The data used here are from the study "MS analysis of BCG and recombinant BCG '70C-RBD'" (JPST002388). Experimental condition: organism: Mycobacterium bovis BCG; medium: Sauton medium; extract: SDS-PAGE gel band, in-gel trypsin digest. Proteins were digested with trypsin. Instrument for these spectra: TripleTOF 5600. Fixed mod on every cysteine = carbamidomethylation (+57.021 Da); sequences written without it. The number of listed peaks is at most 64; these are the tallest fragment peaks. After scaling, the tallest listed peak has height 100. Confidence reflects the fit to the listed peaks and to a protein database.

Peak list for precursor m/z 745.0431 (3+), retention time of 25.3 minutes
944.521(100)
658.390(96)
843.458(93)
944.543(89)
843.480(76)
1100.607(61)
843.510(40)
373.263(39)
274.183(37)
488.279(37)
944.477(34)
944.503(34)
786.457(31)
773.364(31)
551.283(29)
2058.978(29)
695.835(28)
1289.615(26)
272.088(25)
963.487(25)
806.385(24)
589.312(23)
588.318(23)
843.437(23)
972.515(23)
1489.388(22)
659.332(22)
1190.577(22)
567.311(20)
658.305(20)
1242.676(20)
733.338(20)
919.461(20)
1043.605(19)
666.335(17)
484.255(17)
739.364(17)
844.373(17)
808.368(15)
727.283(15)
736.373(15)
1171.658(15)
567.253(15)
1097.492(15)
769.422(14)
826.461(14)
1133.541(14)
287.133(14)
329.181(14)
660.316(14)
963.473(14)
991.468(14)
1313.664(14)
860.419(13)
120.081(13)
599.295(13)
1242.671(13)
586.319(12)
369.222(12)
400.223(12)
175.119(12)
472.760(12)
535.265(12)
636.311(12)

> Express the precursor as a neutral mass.
2232.107 Da, which is the difference m/z − 1.00728 multiplied by 3.

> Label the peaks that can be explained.
immonium F 120.081, y1 175.119, b3-H2O 272.088, y2 274.183, internal TGQ 287.133, internal AGVT 329.181, y3 373.263, y9++ 472.760, y4 488.279, y12++ 586.319, b7 658.305, y6 658.390, precursor-NH3+++ 739.364, y7-NH3 769.422, y7 786.457, y8 843.458, b9 844.373, y9 944.521, y20++ 972.515, y10 1043.605, y11 1100.607, y12 1171.658, y13 1242.676, b14 1289.615, b22 2058.978

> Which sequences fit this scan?
DSSPSLADAFAAGVTGQGLDVVR [firm, 99%]

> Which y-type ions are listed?
y1, y2, y3, y4, y6, y7, y8, y9, y10, y11, y12, y13 and y20.

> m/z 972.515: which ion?
The signal at m/z 972.515 corresponds to y20++, namely the last 20 residues (PSLADAFAAGVTGQGLDVVR), charge 2+.

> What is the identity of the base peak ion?
The peak at m/z 944.521 belongs to y9, i.e. the last 9 residues (TGQGLDVVR), charge 1+.